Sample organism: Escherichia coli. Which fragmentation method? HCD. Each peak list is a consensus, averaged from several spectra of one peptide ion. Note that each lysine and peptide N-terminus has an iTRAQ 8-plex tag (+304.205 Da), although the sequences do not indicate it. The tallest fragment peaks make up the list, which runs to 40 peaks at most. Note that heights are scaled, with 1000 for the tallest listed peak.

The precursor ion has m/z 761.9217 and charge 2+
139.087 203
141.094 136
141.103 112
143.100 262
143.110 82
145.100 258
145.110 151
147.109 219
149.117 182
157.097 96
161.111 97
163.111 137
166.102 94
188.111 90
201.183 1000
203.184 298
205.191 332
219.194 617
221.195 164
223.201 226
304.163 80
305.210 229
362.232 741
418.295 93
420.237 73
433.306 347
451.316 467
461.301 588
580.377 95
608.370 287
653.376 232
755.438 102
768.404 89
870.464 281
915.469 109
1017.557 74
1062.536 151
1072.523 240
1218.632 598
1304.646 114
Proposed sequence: GVFFDSDK
Assignment confidence: 99%
Modifications: only the fixed ones; Elemental formula: C56[13C]14H107N15[15N]2O20; Explained intensity: 41%; Organism: Escherichia coli
Fragment assignments: b1 = 362.232, b2 = 461.301, y1 = 451.316, a2 = 433.306, b3 = 608.370, b5 = 870.464, b7 = 1072.523, y3 = 653.376, whole tag = 305.210, y6 = 1062.536, y5 = 915.469, b4 = 755.438, a3 = 580.377, y4 = 768.404